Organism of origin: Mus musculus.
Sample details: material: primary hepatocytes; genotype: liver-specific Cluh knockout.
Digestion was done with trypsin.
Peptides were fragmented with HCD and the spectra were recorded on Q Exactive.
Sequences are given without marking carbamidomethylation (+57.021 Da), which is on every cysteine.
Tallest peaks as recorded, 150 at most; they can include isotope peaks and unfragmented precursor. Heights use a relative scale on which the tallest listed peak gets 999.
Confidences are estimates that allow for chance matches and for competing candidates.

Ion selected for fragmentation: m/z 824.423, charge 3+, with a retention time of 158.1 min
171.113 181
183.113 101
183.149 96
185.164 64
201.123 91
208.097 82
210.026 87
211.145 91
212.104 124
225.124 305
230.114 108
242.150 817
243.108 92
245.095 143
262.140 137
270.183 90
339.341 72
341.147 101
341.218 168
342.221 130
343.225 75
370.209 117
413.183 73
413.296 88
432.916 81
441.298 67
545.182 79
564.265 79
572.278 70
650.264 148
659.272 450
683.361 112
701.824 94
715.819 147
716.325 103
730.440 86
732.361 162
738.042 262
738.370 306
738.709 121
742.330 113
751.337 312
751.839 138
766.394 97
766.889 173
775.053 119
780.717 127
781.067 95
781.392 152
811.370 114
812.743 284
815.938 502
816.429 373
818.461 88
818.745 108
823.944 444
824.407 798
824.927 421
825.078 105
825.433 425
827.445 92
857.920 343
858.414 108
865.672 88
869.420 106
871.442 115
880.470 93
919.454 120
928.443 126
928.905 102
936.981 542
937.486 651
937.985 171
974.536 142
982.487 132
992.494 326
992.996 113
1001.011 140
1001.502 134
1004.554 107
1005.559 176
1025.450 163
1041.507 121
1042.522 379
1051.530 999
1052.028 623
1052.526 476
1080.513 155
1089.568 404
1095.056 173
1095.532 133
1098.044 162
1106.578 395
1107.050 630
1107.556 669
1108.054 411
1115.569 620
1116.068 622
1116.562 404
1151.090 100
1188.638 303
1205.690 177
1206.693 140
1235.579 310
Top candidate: LQQTQNQVDEVVDIMRVNVDK [0.99]
Intensity explained: 49%
Backbone bonds with an ion: 10 of 20
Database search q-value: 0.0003
Precursor neutral mass: 2470.247 Da
Stretches of unproven order: L1-Q2, N6-Q7, D9-V11, I14-V19, D20-K21
Labelled peaks: 262.140 -> y2 | 974.536 -> y8 | 1089.568 -> y9 | 1188.638 -> y10 | 766.394 -> y13++ | 815.938 -> y14++ | 936.981 -> y16++ | 1001.011 -> y17++ | 1051.530 -> y18++ | 1115.569 -> y19++ | 242.150 -> b2 | 370.209 -> b3 | 871.442 -> y15-NH3++ | 992.494 -> y17-NH3++ | 1042.522 -> y18-H2O++ | 1107.050 -> y19-NH3++ | 225.124 -> b2-NH3 | 818.745 -> prec-NH3+++ | 212.104 -> int. QT-H2O | 230.114 -> int. QT | 243.108 -> int. QN | 766.889 -> y13++ 13C | 937.486 -> y16++ 13C | 937.985 -> y16++ 13C2 | 992.996 -> y17-NH3++ 13C | 1052.028 -> y18++ 13C | 1052.526 -> y18++ 13C2 | 1107.556 -> y19-NH3++ 13C | 1108.054 -> y19-NH3++ 13C2 | 1116.068 -> y19++ 13C | 1116.562 -> y19++ 13C2